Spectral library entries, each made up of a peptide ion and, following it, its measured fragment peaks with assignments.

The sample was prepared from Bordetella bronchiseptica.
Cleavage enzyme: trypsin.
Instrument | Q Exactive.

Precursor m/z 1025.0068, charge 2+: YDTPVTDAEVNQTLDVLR
120.081,217
136.076,501 (imm Y)
169.133,964 (internal PV-CO)
171.112,113 (internal TP-CO)
175.119,506 (y1)
181.097,122 (internal TP-H2O)
185.128,151
197.128,669 (internal PV)
199.107,168 (internal TP)
201.124,112 (internal VT)
217.081,164 (internal DT)
251.102,238 (a2)
253.081,106
279.097,624 (b2)
280.165,345 (internal TPV-H2O)
288.202,239 (y2)
298.175,446 (internal TPV)
380.145,217 (b3)
387.271,548 (y3)
395.192,145
413.203,471 (internal DTPV)
417.161,112 (internal TDAE)
433.171,176
484.240,146 (internal PVTDA)
502.298,267 (y4)
576.266,104 (b5)
613.280,221 (internal PVTDAE)
615.382,166 (y5)
716.428,324 (y6)
844.488,182 (y7)
958.530,833 (y8)
972.495,491
1057.599,632 (y9)
1186.642,488 (y10)
1205.628,152
1257.678,642 (y11)
1372.706,529 (y12)
1473.754,999 (y13)
1572.829,162 (y14)
1669.879,257 (y15)
ID confidence: very strong

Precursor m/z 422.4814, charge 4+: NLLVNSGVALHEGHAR
104.517,188
104.524,301
110.072,925 (imm H)
129.103,248
136.076,194
141.102,188
143.118,626
155.118,262
158.093,173 (y1-NH3)
171.113,705
173.128,650
175.120,784 (y1)
183.113,268
185.165,391
200.140,823 (a2)
201.123,173
202.082,187
214.118,185
228.135,393 (b2)
246.155,181 (y2)
251.151,149
254.150,257
255.144,227
262.151,157
272.170,328
322.185,162
341.220,230 (b3)
353.674,237 (y6^2+)
418.076,207
440.237,498 (y4)
472.290,999
569.281,607 (y5)
571.363,306
572.359,199
658.425,178
672.404,639
706.336,569 (y6)
743.438,289
744.449,308
890.462,266 (y8)
ID confidence: very strong

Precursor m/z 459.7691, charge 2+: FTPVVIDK
103.055,40
104.461,73
110.072,44
120.081,999 (imm F)
129.103,197 (y1-H2O)
130.087,107 (y1-NH3)
136.076,442
146.060,49
147.113,185 (y1)
157.097,67
169.134,107
173.129,46
175.119,45
176.107,195
181.097,68
188.070,43
191.082,51
197.129,73
199.109,41
206.081,44
221.129,79 (a2)
233.091,54
233.128,64
233.165,286
251.103,555
260.197,78
261.123,64
262.140,41 (y2)
279.097,38
294.182,204
296.197,104 (internal PVV)
330.146,50
335.709,43 (y6^2+)
348.154,64
375.225,46 (y3)
474.291,52 (y4)
554.300,73
641.327,90
658.377,141
670.414,53 (y6)
ID confidence: very strong

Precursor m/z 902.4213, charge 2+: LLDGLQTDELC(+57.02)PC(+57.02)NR
101.071,337 (imm Q)
104.377,257
110.072,315
120.081,345
129.103,418
136.076,275
147.113,170
158.092,113 (y1-NH3)
169.133,101
171.112,108 (internal GL)
175.120,445 (y1)
185.093,115
199.181,556 (a2)
226.119,119
227.175,253 (b2)
229.118,121 (internal LD)
233.095,173
258.145,255
261.089,295
286.140,428 (internal LDG)
360.159,208
371.229,145 (a4)
399.223,223 (b4)
414.195,121 (internal DGLQ)
417.511,159
527.285,111
529.218,114 (y4-NH3)
546.246,999 (y4)
706.275,470 (y5)
819.355,174 (y6)
948.400,287 (y7)
1047.520,307
1063.430,291 (y8)
1164.488,441 (y9)
1165.475,278
1166.463,122
1275.506,154 (y10-NH3)
1292.540,233 (y10)
1577.646,229 (y13)
1838.213,102
ID confidence: very strong

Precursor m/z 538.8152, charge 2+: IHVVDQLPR
101.072,128 (imm Q)
102.055,69
104.532,118
110.072,999 (imm H)
112.087,91 (imm R-NH3)
120.081,538
127.087,77
129.066,109
129.102,341
130.086,186
136.076,221
138.066,67
147.113,198
155.082,91
157.134,102
158.093,61 (y1-NH3)
166.061,515
167.082,74
173.093,70
175.119,314 (y1)
185.092,61
209.140,249 (internal HV-CO)
215.139,89
223.155,157 (a2)
234.124,201
237.134,156 (internal HV)
251.150,592 (b2)
255.146,202 (y2-NH3)
260.196,70
272.171,105 (y2)
350.218,129 (b3)
513.314,278 (y4)
559.244,185
628.343,66 (y5)
672.333,113
727.413,332 (y6)
791.405,111
819.395,139
826.479,551 (y7)
904.493,83
ID confidence: very strong

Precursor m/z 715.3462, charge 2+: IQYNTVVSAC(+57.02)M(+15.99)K
101.072,262 (imm Q)
104.479,117
104.486,134
110.072,430
120.081,162
129.102,394 (y1-H2O)
130.086,114 (y1-NH3)
131.118,710
136.076,343 (imm Y)
147.113,233 (y1)
175.119,440
183.113,101
183.150,113
187.108,103 (internal VS)
197.129,142
208.097,98
211.144,142
215.140,123
225.123,289 (b2-NH3)
242.150,999 (b2)
264.135,101
294.149,140 (y2)
361.151,97
390.179,152 (y3-CH4SO)
405.213,98 (b3)
454.178,156 (y3)
461.219,95 (y4-CH4SO)
525.218,140 (y4)
548.251,238 (y5-CH4SO)
601.403,117
612.248,356 (y5)
647.318,237 (y6-CH4SO)
711.318,237 (y6)
746.389,103 (y7-CH4SO)
810.388,134 (y7)
911.432,102 (y8)
961.475,138 (y9-CH4SO)
1025.474,140 (y9)
1124.542,227 (y10-CH4SO)
1188.539,137 (y10)
ID confidence: very strong